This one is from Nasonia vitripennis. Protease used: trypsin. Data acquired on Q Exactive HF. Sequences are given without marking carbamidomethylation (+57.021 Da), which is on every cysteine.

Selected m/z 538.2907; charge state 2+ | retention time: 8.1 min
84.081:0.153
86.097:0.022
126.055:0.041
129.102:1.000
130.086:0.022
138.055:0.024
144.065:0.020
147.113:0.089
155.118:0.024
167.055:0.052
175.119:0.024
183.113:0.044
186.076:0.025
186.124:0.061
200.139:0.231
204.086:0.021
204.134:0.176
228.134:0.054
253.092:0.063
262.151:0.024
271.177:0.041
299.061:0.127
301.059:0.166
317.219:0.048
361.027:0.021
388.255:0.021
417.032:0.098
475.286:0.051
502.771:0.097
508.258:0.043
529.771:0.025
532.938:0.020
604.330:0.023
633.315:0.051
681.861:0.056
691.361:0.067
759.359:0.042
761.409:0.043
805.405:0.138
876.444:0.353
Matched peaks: {"147.113": "y1", "204.134": "y2", "317.219": "y3", "388.255": "y4", "475.286": "y5", "604.330": "y6", "691.361": "y7", "805.405": "y8", "876.444": "y9", "502.771": "y10^2", "200.139": "b2", "271.177": "b3", "759.359": "b8", "129.102": "y1-H2O", "130.086": "y1-NH3", "186.124": "y2-H2O", "183.113": "b2-NH3", "84.081": "Imm-K-NH3", "86.097": "Imm-L/I"}
Putative peptide: AKANSESALGK
Certainty: 0.99
Modifications: none
Chemical formula: C44H78N14O17
Monoisotopic mass: 1074.5669 Da
Matched intensity: 72%
Bond coverage: 10 of 10
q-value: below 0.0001
Organism: Nasonia vitripennis
Measured neutral mass: 1074.567 Da